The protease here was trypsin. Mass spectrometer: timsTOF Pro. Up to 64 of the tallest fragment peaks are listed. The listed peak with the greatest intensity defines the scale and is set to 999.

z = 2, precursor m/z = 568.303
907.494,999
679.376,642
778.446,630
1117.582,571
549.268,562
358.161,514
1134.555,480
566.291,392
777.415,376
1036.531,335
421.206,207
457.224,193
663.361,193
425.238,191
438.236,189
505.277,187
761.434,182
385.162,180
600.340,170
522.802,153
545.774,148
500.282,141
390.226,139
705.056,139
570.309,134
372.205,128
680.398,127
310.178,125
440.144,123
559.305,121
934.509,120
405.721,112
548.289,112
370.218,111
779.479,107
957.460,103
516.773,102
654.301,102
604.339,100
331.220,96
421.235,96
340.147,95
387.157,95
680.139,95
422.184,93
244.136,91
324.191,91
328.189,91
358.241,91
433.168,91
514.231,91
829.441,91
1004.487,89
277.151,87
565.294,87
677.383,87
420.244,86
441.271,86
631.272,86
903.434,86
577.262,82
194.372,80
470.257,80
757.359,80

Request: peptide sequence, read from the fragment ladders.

Neutral precursor mass: 1134.591 Da, from m/z 568.303 at charge 2+.

y series | from C-terminus | start H2O + H+ (19.018):
y2 310.178: +291.160 = a gap, perhaps K + Y
y3 438.236: +128.058 = Q
y4 566.291: +128.055 = Q
y5 679.376: +113.085 = L/I
y6 778.446: +99.070 = V
y7 907.494: +129.048 = E
y8 1036.531: +129.037 = a gap consistent with E
Delta (MH+ - last y): 99.07 = V

b ladder (N-terminus first), start = proton (1.007):
b(n) 358.161: +357.154 = a gap (residues unknown)
b(n) 457.224: +99.063 = V
b(n) 570.309: +113.085 = L/I

These singly charged ions give only part of the sequence: V[129.037]EVLQQ[291.160]. Leu and Ile weigh the same, so both are written L.

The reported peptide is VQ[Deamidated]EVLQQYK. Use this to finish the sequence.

Q[Deamidated] accounts for the 129.037 gap (calc. 129.043).
YK accounts for the 291.160 gap (calc. 291.158).
Total: 1134.592 Da calculated, 1134.591 Da from the precursor.

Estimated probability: 0.99
Peak assignments: y2 at 310.178, b3-H2O at 340.147, b3 at 358.161, y3-NH3 at 421.206, y3 at 438.236, b4 at 457.224, int(EVLQ) at 470.257, y4-NH3 at 549.268, p-H2O++ at 559.305, y4 at 566.291, b5 at 570.309, y5 at 679.376, y6-NH3 at 761.434, y6 at 778.446, y7 at 907.494, y8 at 1036.531